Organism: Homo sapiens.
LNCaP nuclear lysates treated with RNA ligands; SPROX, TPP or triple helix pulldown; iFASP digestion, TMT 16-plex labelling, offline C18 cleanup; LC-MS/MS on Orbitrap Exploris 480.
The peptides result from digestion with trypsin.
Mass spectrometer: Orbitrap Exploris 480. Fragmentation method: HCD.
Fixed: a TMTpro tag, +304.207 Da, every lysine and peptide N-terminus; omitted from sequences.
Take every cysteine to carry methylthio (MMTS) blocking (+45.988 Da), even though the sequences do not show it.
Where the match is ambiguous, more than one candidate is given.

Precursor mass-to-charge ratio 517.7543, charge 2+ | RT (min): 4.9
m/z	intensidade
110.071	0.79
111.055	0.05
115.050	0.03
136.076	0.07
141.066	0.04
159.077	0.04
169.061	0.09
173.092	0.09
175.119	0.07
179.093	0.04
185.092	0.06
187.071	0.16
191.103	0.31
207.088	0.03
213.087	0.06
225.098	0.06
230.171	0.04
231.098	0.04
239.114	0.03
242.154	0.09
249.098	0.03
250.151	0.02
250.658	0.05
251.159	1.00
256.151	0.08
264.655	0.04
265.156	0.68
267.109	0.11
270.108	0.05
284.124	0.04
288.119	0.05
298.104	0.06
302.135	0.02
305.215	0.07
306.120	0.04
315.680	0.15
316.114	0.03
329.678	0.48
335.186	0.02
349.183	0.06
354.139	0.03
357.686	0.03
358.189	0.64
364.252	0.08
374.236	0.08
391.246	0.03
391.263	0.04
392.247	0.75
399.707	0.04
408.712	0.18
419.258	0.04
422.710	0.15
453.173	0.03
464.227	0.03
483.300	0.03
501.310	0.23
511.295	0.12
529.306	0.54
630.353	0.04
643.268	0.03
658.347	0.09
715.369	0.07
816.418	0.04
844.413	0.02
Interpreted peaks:
110.071	imm H
159.077	internal EG-CO
169.061	internal EG-H2O
173.092	y2-H2O
187.071	internal EG
191.103	y2
213.087	internal ET-H2O
231.098	internal ET
239.114	internal HE-CO
249.098	internal HE-H2O
267.109	internal HE
270.108	internal GET-H2O
288.119	internal GET
298.104	internal EGE-H2O
302.135	y3-H2O
305.215	tag ion
316.114	internal EGE
349.183	b4-H2O^2
358.189	b4^2
364.252	a1
392.247	b1
422.710	b5^2
453.173	internal HEGE
464.227	b6-H2O^2
501.310	a2
511.295	b2-H2O
529.306	b2
630.353	a3
643.268	y6
658.347	b3
715.369	b4
816.418	a5
844.413	b5
Rank 1: SHEGETA (confidence 0.90)
Monoisotopic mass: 1033.5001 Da; Intensity explained: 57%; Taxon: Homo sapiens; Measured neutral mass: 1033.494 Da; Peptide ends: one end was not made by the enzyme; Order taken from the database: T6-A7